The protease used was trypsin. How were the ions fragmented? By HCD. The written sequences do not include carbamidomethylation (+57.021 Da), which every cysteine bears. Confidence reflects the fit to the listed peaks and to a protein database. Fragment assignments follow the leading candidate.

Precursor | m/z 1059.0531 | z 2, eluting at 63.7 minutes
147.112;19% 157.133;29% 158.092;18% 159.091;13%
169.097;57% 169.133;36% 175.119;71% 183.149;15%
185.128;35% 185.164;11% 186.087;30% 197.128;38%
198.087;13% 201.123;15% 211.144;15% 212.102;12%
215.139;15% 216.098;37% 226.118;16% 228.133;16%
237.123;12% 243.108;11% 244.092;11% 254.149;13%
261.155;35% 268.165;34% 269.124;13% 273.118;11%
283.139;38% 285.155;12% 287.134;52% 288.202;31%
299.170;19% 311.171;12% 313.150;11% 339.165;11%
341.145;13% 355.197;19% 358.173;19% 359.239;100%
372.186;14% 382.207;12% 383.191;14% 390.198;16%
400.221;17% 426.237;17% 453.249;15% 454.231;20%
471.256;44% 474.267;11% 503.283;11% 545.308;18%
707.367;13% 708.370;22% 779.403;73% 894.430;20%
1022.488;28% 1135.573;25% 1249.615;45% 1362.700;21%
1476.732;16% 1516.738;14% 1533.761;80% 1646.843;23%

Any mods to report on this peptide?
No reportable modification.

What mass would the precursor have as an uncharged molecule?
2116.092 Da. Working: subtract the proton mass 1.00728 from the m/z, then multiply by 2.

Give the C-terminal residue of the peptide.
R = arginine.

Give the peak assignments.
359.239	y3
1533.761	y14
779.403	y7
175.119	y1
287.134	internal TNA
1249.615	y11
471.256	b5
197.128	internal LT-H2O
216.098	internal TN
185.128	b2
268.165	b3-H2O
288.202	y2
186.087	internal NA
157.133	a2
1022.488	y9
1135.573	y10
1646.843	y15
708.370	y6
1362.700	y12
894.430	y8
454.231	b5-NH3
299.170	internal NAI
158.092	y1-NH3
545.308	y5
400.221	b4
228.133	internal NL
1476.732	y13
215.139	internal LT
453.249	b5-H2O
383.191	b4-NH3
1516.738	y14-NH3
198.087	internal TN-H2O
269.124	internal TNA-H2O
285.155	internal IGN
382.207	b4-H2O
474.267	y4
244.092	internal QD

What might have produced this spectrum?
ALTNAIGNLNIQDAYADALR 99%

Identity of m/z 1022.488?
m/z 1022.488, ion y9, the last 9 residues (QDAYADALR), charge 1+.

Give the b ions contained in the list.
b2, b4 and b5.

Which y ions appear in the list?
y1, y2, y3, y4, y5, y6, y7, y8, y9, y10, y11, y12, y13, y14 and y15.

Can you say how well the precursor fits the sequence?
m/z (calc) = 1059.0529; error = +0.2 ppm.